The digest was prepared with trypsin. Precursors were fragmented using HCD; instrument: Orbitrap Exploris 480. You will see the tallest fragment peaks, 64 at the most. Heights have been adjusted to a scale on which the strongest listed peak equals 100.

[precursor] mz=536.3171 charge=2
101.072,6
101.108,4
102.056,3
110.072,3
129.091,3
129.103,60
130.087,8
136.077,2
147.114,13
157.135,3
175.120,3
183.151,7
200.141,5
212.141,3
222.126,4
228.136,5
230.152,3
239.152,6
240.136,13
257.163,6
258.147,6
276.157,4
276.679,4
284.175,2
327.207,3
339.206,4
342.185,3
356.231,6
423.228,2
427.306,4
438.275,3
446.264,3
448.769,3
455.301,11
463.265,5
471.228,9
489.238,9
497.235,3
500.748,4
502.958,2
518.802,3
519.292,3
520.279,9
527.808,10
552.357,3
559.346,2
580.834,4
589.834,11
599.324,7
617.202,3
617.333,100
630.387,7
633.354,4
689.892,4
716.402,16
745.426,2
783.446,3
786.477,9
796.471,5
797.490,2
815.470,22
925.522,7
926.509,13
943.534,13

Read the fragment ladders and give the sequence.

The precursor m/z of 536.3171 at charge 2+ translates to a neutral mass of 1070.620 Da.

y series from the C-terminal end, starting value H2O + H+ (19.018):
y1 147.114: +128.096 = K
y2 276.157: +129.043 = E
y3 423.228: +147.071 = F
y4 520.279: +97.051 = P
y5 617.333: +97.054 = P
y6 716.402: +99.069 = V
y7 815.470: +99.068 = V
y8 943.534: +128.064 = Q
How far from the last y ion to MH+? 128.09 = K

b series, reading in from the N-terminus, initial value a proton (1.007):
b2 257.163: +256.156 = possibly K + Q
b3 356.231: +99.068 = V
b4 455.301: +99.070 = V
b5 552.357: +97.056 = P
b7 796.471: +244.114 = possibly F + P, or L/I + M
b8 925.522: +129.051 = E
Step from the final b ion to the whole peptide (MH+ - H2O): 128.09 = K

The match is the peptide KQVVPPFEK. Its calculated mass is 1070.612 Da.

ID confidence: secure
Peak assignments:
* 617.333 = y5
* 129.103 = y1-H2O
* 815.470 = y7
* 716.402 = y6
* 943.534 = y8
* 147.114 = y1
* 240.136 = b2-NH3
* 926.509 = y8-NH3
* 455.301 = b4
* 527.808 = parent-NH3++
* 471.228 = int(PPFE)
* 520.279 = y4
* 130.087 = y1-NH3
* 599.324 = y5-H2O
* 925.522 = b8
* 258.147 = y2-H2O
* 356.231 = b3
* 239.152 = b2-H2O
* 101.072 = Imm-Q
* 257.163 = b2
* 463.265 = b8++
* 200.141 = int(QV-CO)
* 796.471 = b7
* 228.136 = int(QV)
* 427.306 = a4
* 276.679 = b5++
* 101.108 = a1
* 339.206 = b3-NH3
* 276.157 = y2
* 552.357 = b5
* 438.275 = b4-NH3
* 327.207 = int(QVV)
* 342.185 = int(PPF)
* 102.056 = Imm-E
* 423.228 = y3
Likely interfering peptide: TGQGVAIVEAK, 2+, precursor 536.80. Ions: y4 446.264, y5 559.346, y6 630.387, y8 786.477